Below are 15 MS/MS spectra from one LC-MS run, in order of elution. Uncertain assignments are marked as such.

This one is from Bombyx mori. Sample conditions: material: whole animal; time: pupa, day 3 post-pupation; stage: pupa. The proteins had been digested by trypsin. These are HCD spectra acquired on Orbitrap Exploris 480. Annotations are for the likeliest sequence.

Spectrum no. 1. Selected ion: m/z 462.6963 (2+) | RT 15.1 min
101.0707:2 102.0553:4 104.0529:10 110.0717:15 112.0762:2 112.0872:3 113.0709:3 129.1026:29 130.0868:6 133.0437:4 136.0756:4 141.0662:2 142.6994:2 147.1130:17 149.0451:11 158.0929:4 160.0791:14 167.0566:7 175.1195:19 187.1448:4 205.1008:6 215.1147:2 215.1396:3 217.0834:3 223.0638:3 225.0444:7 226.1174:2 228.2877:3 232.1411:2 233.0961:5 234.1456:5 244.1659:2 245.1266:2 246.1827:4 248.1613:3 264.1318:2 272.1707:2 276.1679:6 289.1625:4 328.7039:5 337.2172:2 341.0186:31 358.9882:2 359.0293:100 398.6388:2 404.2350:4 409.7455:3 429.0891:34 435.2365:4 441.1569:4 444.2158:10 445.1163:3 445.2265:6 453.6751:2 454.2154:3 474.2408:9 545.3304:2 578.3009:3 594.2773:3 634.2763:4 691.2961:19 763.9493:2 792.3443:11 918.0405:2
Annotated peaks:
- Imm-Q, 101.0707
- Imm-M, 104.0529
- Imm-R-NH3, 112.0872
- Imm-C(cam), 133.0437
- y1-NH3, 158.0929
- y1, 175.1195
- a2, 205.1008
- y2-NH3, 215.1147
- y2, 232.1411
- b2, 233.0961
- y3, 289.1625
- y5, 474.2408
- y6, 634.2763
- y7, 691.2961
- y8, 792.3443
Possible sequences:
- MTGC[Carbamidomethyl]GQGGR as its M+1 isotope [firm]
Intensity explained: 21%
Bond coverage: 7 of 8
From protein: T-complex protein 1 subunit delta (692795, Q2F6C4)
Measured neutral mass: 923.378 Da (M+1 peak)

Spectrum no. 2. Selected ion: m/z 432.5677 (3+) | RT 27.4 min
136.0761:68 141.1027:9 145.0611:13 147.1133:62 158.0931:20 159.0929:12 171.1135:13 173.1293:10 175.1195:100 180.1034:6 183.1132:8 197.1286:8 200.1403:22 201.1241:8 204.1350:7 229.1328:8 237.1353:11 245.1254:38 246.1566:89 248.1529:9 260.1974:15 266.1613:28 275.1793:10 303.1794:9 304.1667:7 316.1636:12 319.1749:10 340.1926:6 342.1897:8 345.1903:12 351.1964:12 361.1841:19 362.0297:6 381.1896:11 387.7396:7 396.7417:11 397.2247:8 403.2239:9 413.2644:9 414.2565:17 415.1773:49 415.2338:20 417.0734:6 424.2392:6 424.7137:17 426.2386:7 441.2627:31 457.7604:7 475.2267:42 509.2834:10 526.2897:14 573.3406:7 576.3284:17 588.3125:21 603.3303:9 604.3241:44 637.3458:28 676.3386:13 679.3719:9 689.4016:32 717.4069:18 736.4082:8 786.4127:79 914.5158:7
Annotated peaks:
- b2, 145.0611
- y1-NH3, 158.0931
- y1, 175.1195
- y2-NH3, 229.1328
- y2, 246.1566
- b7-H2O²⁺, 345.1903
- y9³⁺, 351.1964
- y3, 361.1841
- b4, 381.1896
- y11³⁺, 403.2239
- int(PTLN), 426.2386
- y8²⁺, 457.7604
- y4, 475.2267
- b5, 509.2834
- y9²⁺, 526.2897
- y5, 588.3125
- y7, 786.4127
- y8, 914.5158
Possible sequences:
- SGVHKPTLNDAR as its M+1 isotope [firm]
Intensity explained: 39%
Bond coverage: 10 of 11
From protein: Ras-related protein Rab-8A (732877, A0A8R2GDM6)
Measured neutral mass: 1294.681 Da (M+1 peak)

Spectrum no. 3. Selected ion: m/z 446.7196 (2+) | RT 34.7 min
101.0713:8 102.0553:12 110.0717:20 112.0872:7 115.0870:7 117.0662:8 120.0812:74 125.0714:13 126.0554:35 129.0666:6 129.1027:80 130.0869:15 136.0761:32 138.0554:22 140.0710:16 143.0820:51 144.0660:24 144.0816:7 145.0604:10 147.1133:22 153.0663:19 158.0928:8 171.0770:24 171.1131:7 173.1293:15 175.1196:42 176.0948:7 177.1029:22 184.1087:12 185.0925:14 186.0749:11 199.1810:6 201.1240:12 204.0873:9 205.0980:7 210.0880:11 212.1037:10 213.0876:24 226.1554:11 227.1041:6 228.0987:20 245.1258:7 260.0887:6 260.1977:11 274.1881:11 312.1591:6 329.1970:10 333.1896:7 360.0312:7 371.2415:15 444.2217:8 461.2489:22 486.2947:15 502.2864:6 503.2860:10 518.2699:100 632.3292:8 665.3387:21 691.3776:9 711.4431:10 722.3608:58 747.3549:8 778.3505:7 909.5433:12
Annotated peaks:
- int(AG-CO), 101.0713
- Imm-R-NH3, 112.0872
- Imm-F, 120.0812
- int(AG), 129.0666
- a2, 143.0820
- b2-H2O, 153.0663
- y1-NH3, 158.0928
- b2, 171.0770
- y1, 175.1196
- int(GF-CO), 177.1029
- int(GF), 205.0980
- b3-H2O, 210.0880
- b3, 228.0987
- y2-NH3, 245.1258
- y3, 333.1896
- y5-NH3, 444.2217
- y5, 461.2489
- y6, 518.2699
- y7, 665.3387
- y8, 722.3608
Possible sequences:
- [Acetyl]-GAGFGGAASR [fair]
Measured neutral mass: 891.425 Da

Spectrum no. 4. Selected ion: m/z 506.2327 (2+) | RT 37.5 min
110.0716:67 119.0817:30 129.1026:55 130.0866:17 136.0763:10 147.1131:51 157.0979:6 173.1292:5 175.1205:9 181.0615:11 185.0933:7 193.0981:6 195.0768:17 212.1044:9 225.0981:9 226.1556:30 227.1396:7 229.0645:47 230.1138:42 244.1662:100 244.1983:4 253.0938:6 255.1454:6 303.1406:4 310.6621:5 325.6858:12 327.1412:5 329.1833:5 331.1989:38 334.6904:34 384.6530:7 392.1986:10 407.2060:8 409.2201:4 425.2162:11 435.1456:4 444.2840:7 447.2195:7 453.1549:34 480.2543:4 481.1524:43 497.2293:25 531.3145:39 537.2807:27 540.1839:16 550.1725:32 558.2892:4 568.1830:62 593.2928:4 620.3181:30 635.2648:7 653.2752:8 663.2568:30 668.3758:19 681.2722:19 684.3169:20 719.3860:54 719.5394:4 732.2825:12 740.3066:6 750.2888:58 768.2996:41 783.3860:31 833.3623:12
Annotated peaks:
- Imm-H, 110.0716
- y1-H2O, 129.1026
- y1-NH3, 130.0866
- y1, 147.1131
- int(SP-CO), 157.0979
- int(SP), 185.0933
- int(HS), 225.0981
- y2-H2O, 226.1556
- y2-NH3, 227.1396
- b2, 229.0645
- y2, 244.1662
- int(DH), 253.0938
- y6-H2O²⁺, 325.6858
- y3, 331.1989
- y6²⁺, 334.6904
- b7²⁺, 384.6530
- int(HSIS), 425.2162
- y4, 444.2840
- a4, 453.1549
- b4, 481.1524
- parent-H2O²⁺, 497.2293
- y5, 531.3145
- a5, 540.1839
- b5-H2O, 550.1725
- b5, 568.1830
- a6, 653.2752
- b6-H2O, 663.2568
- y6, 668.3758
- b6, 681.2722
- a7, 740.3066
- b7-H2O, 750.2888
- b7, 768.2996
Possible sequences:
- MN[Ammonia-loss]DHSISPK [fair]
Measured neutral mass: 1010.451 Da

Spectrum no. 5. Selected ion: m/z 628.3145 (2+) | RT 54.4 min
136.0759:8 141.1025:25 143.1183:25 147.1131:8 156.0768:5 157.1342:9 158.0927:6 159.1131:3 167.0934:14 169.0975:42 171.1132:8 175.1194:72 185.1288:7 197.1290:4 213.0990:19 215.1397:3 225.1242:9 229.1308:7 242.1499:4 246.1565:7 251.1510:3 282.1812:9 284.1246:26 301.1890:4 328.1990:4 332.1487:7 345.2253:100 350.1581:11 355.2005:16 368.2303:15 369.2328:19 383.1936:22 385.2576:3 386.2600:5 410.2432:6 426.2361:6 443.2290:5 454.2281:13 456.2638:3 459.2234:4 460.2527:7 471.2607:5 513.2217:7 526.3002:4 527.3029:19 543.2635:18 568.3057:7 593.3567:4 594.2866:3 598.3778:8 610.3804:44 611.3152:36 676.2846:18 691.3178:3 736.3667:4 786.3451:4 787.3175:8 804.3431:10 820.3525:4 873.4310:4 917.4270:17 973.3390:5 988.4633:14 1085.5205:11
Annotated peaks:
- Imm-Y, 136.0759
- a2, 143.1183
- b2, 171.1132
- y1, 213.0990
- int(PAL), 282.1812
- y2-H2O, 332.1487
- y2, 350.1581
- int(PALQ), 410.2432
- y3, 513.2217
- y8²⁺, 543.2635
- y4, 676.2846
- int(PALQYY), 736.3667
- y5-NH3, 787.3175
- y5, 804.3431
- y6, 917.4270
- y7, 988.4633
- y8, 1085.5205
Possible sequences:
- AVPALQYYHH[Carbamidomethyl] [tentative]
- AVPALQYYH[Carbamidomethyl]H [speculative]
Measured neutral mass: 1254.614 Da

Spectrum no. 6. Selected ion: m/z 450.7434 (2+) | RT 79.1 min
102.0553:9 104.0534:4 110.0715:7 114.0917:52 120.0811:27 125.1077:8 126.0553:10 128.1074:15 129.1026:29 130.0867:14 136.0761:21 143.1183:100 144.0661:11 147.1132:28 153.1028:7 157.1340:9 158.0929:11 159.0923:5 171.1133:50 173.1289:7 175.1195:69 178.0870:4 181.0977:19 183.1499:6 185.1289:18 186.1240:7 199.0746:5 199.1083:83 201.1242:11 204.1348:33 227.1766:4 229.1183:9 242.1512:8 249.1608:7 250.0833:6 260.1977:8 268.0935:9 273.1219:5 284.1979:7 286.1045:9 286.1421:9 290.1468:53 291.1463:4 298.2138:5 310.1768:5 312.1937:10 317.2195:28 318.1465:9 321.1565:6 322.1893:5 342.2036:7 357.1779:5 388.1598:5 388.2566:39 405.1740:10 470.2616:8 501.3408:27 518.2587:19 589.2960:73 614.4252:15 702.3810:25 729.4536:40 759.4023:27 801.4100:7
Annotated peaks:
- a1, 114.0917
- int(IA-CO), 157.1340
- y1-NH3, 158.0929
- a2, 171.1133
- y1, 175.1195
- b2-H2O, 181.0977
- int(IA), 185.1289
- b2, 199.1083
- int(LD-CO), 201.1242
- int(LD), 229.1183
- int(GIA), 242.1512
- y2-NH3, 273.1219
- a3, 284.1979
- y2, 290.1468
- int(IAL), 298.2138
- b3, 312.1937
- y3, 405.1740
- y4, 518.2587
- y5, 589.2960
- y6, 702.3810
- y7, 759.4023
Possible sequences:
- [Acetyl]-VGIALDDR [good]
Intensity explained: 48%
Bond coverage: 7 of 7
Measured neutral mass: 899.472 Da

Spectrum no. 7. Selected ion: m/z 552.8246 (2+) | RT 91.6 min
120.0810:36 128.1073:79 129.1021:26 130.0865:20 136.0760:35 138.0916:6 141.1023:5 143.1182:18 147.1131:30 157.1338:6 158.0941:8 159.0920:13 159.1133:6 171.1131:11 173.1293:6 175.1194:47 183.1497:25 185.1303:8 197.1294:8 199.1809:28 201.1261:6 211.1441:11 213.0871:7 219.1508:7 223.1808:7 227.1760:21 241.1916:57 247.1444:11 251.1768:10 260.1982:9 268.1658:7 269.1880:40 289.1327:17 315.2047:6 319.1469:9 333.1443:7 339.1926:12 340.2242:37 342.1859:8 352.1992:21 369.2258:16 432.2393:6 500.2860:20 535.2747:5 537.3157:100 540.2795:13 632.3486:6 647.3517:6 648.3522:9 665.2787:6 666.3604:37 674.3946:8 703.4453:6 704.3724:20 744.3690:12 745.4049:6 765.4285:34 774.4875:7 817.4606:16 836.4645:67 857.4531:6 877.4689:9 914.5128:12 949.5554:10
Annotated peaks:
- a1, 128.1073
- int(AV-CO), 143.1182
- int(LA-CO), 157.1338
- y1-NH3, 158.0941
- int(AV), 171.1131
- y1, 175.1194
- int(LA), 185.1303
- a2, 241.1916
- b2-H2O, 251.1768
- b2, 269.1880
- b3, 340.2242
- y3-NH3, 352.1992
- y3, 369.2258
- y5, 537.3157
- y6-H2O, 648.3522
- y6, 666.3604
- y7, 765.4285
- y8, 836.4645
- y9, 949.5554
Possible sequences:
- [Acetyl]-LLAVEPAPPR [good]
Intensity explained: 53%
Bond coverage: 7 of 9
From protein: Methenyltetrahydrofolate synthase domain-containing protein (A0A8R2AK25)
Measured neutral mass: 1103.635 Da

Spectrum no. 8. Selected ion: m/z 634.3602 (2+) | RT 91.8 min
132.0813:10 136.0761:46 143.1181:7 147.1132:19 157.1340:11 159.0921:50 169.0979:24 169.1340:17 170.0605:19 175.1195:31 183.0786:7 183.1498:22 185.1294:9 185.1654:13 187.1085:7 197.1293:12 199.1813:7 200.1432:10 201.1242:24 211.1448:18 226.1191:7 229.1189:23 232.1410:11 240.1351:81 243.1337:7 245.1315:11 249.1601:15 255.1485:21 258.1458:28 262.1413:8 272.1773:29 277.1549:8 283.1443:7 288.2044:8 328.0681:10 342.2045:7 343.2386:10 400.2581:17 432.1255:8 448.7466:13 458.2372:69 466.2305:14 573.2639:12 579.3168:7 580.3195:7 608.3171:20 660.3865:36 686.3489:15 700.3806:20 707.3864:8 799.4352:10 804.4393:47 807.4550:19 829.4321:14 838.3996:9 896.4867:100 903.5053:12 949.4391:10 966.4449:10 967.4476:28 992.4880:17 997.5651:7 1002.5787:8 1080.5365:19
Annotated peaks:
- b2-H2O, 169.0979
- y1, 175.1195
- b2, 187.1085
- y2, 232.1410
- b3-H2O, 240.1351
- b3, 258.1458
- int(LID), 342.2045
- y8²⁺, 448.7466
- y4, 458.2372
- y5, 573.2639
- y6, 686.3489
- y7, 799.4352
- y8, 896.4867
Possible sequences:
- VSALPLIDPEGR as its M+1 isotope [firm]
Intensity explained: 34%
Bond coverage: 9 of 11
From protein: CBS domain-containing protein (100145904, A0A8R2RDB9)
Measured neutral mass: 1266.706 Da (M+1 peak)

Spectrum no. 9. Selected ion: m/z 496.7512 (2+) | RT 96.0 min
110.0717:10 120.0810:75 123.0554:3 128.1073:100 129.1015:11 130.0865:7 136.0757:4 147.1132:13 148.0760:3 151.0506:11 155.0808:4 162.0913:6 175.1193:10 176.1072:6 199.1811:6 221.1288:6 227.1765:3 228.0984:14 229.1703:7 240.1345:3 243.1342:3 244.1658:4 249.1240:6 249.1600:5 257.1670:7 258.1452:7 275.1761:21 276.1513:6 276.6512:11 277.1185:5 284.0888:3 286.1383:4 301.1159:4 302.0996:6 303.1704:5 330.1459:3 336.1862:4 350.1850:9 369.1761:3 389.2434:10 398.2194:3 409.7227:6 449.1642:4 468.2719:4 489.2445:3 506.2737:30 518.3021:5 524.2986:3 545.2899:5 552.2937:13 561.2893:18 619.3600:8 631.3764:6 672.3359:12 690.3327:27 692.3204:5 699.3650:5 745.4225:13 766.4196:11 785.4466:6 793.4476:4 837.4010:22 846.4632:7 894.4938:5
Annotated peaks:
- Imm-F, 120.0810
- a1, 128.1073
- y1-H2O, 129.1015
- y1-NH3, 130.0865
- y1, 147.1132
- int(LE), 243.1342
- int(FE-CO), 249.1240
- y2-H2O, 258.1452
- a2, 275.1761
- int(FE), 277.1185
- int(EGD-H2O), 284.0888
- int(GDL), 286.1383
- int(EGD), 302.0996
- b2, 303.1704
- y3, 389.2434
- int(FEGD), 449.1642
- y5, 561.2893
- y6, 690.3327
- y7, 837.4010
Possible sequences:
- [Acetyl]-LFEGDLEK [good]
Intensity explained: 53%
Bond coverage: 5 of 7
From protein: Troponin T (692913, A0A8R2C620)
Measured neutral mass: 991.488 Da

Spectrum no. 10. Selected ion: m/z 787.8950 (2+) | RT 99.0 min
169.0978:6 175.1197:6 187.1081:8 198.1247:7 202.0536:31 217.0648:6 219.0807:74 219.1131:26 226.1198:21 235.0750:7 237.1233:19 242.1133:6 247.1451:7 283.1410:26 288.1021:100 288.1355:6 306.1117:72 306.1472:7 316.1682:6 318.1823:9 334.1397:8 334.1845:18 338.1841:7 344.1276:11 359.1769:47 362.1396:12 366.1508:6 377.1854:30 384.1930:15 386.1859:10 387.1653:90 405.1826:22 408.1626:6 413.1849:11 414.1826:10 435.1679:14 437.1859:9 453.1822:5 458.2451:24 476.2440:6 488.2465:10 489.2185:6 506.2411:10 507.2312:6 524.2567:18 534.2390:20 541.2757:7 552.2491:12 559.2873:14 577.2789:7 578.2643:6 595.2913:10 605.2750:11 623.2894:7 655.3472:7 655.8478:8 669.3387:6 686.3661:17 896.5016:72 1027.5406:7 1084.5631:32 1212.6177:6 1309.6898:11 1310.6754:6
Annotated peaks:
- y1, 175.1197
- a2, 237.1233
- y11²⁺, 655.3472
- y11²⁺ isotope, 655.8478
- y5-NH3, 669.3387
- y5, 686.3661
- y7, 896.5016
- y8, 1027.5406
- y9, 1084.5631
- y10, 1212.6177
- y11, 1309.6898
Possible sequences:
- YTPQGMPIPEWVR as its M+1 isotope [firm]
Intensity explained: 17%
Bond coverage: 7 of 12
From protein: Putative cuticle protein (BmorCPH1, C0H6F7)
Measured neutral mass: 1573.775 Da (M+1 peak)

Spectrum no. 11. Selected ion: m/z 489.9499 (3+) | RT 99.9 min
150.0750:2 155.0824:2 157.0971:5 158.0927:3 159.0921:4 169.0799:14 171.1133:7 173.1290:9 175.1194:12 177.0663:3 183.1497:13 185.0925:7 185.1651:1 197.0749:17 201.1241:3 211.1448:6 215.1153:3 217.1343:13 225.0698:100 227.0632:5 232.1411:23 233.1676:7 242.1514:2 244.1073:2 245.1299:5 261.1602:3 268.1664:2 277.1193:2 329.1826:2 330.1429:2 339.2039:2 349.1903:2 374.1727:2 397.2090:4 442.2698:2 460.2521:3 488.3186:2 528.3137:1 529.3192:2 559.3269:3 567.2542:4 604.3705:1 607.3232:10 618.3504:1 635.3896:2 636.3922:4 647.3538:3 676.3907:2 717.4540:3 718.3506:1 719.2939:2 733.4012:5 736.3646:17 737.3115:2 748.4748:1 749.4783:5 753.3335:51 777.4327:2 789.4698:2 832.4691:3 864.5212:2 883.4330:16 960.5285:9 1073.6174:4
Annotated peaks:
- a2, 157.0971
- y1-NH3, 158.0927
- y1, 175.1194
- b2, 185.0925
- y6, 733.4012
- y7, 832.4691
- y9, 960.5285
- y10, 1073.6174
Possible sequences:
- SPIPLGAVAT[Dehydrated]QLYR [speculative]
Measured neutral mass: 1466.828 Da

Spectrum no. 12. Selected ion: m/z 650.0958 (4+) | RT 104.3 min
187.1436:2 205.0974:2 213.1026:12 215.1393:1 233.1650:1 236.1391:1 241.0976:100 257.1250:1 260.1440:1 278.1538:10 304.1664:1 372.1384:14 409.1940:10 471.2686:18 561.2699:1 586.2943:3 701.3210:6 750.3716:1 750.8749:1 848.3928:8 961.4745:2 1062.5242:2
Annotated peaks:
- b5, 561.2699
- y13²⁺, 750.3716
- y13²⁺ isotope, 750.8749
Possible sequences:
- KYN[Deamidated]GPPLTLLLDQGSGDKFYLEK [speculative]
Measured neutral mass: 2596.354 Da

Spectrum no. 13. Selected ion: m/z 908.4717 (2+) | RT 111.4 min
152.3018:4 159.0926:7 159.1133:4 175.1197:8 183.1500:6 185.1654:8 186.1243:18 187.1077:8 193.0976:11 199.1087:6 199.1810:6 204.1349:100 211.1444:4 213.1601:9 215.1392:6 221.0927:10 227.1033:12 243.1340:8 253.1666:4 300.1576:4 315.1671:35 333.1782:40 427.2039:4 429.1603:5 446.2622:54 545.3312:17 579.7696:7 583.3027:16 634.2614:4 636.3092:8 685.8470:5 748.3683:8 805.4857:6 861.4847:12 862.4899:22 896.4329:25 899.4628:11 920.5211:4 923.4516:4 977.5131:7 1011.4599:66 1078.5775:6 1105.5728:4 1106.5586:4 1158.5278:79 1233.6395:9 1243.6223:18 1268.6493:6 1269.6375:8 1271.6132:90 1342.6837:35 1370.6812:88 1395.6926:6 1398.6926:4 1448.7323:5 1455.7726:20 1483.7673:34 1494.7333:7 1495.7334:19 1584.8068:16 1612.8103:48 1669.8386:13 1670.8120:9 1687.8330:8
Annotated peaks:
- int(LV-CO), 185.1654
- y2-H2O, 186.1243
- y2-NH3, 187.1077
- int(PT), 199.1087
- y2, 204.1349
- int(LV), 213.1601
- int(LE-CO), 215.1392
- int(LE), 243.1340
- int(LEG), 300.1576
- y3-H2O, 315.1671
- y3, 333.1782
- b4, 427.2039
- int(PTDD), 429.1603
- y4, 446.2622
- y5, 545.3312
- b10²⁺, 579.7696
- b5, 583.3027
- b11²⁺, 636.3092
- b12²⁺, 685.8470
- y7, 805.4857
- b8, 896.4329
- parent-H2O²⁺, 899.4628
- b9, 1011.4599
- b10, 1158.5278
- y11, 1233.6395
- a11, 1243.6223
- b11, 1271.6132
- a12, 1342.6837
- b12, 1370.6812
- a13, 1455.7726
- b13, 1483.7673
- a14, 1584.8068
- b14, 1612.8103
- b15, 1669.8386
Possible sequences:
- C[Pyro-carbamidomethyl]GILRPTDDFLVLEGK [fair]
Measured neutral mass: 1814.929 Da

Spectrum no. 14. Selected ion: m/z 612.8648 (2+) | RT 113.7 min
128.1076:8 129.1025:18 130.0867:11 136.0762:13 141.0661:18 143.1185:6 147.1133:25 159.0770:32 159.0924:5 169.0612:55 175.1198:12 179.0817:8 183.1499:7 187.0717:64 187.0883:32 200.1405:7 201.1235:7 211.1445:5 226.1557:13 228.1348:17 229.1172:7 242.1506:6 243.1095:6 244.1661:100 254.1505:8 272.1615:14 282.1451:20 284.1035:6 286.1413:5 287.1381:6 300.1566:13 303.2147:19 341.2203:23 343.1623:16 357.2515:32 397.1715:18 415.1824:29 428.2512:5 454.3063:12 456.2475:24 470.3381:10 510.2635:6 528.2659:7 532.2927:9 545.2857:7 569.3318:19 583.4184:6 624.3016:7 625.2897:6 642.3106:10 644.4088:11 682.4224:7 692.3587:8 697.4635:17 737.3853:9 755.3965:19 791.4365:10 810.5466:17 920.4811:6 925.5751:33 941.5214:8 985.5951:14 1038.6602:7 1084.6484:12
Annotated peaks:
- y1-H2O, 129.1025
- y1-NH3, 130.0867
- y1, 147.1133
- a2, 159.0770
- b2-H2O, 169.0612
- int(LP-CO), 183.1499
- b2, 187.0717
- int(LN-CO), 200.1405
- int(LD-CO), 201.1235
- int(LP), 211.1445
- y2-H2O, 226.1557
- int(LN), 228.1348
- int(LD), 229.1172
- y2, 244.1661
- a3, 272.1615
- b3-H2O, 282.1451
- int(GLD), 286.1413
- b3, 300.1566
- int(LNI), 341.2203
- int(DLN), 343.1623
- y3, 357.2515
- b4-H2O, 397.1715
- b4, 415.1824
- int(LNII), 454.3063
- int(LDLN), 456.2475
- y4, 470.3381
- b5, 528.2659
- y5, 583.4184
- b6-H2O, 624.3016
- b6-NH3, 625.2897
- b6, 642.3106
- y6, 697.4635
- b7-H2O, 737.3853
- b7, 755.3965
- y7, 810.5466
- y8, 925.5751
- y9, 1038.6602
Possible sequences:
- [Acetyl]-SGLDLNIILPK [good]
Intensity explained: 72%
Bond coverage: 9 of 10
From protein: Chymotrypsin inhibitor CI-8A (Q967V9)
Measured neutral mass: 1223.715 Da

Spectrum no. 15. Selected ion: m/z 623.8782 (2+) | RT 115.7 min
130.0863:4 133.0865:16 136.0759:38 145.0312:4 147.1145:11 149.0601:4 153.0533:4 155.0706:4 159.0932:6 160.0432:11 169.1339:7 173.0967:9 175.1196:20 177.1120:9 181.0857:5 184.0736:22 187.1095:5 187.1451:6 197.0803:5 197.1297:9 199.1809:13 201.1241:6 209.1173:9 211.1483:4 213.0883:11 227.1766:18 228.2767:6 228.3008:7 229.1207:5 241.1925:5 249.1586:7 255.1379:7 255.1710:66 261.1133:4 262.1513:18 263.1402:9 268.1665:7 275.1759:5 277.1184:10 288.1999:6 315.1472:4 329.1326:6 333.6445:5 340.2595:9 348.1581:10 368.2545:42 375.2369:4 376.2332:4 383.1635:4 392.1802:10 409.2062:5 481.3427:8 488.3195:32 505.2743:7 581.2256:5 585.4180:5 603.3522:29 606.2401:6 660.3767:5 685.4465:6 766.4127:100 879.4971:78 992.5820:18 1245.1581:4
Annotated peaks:
- Imm-Y, 136.0759
- y1, 175.1196
- int(LS), 201.1241
- a2, 227.1766
- int(DL), 229.1207
- b2, 255.1710
- y2, 262.1513
- a3, 340.2595
- b3, 368.2545
- y3, 375.2369
- int(LYD), 392.1802
- b4, 481.3427
- y4, 488.3195
- y5, 603.3522
- y6, 766.4127
- y7, 879.4971
- y8, 992.5820
Possible sequences:
- [Formyl]-LLLLYDLLSR [good]
Intensity explained: 61%
Bond coverage: 8 of 9
Measured neutral mass: 1245.742 Da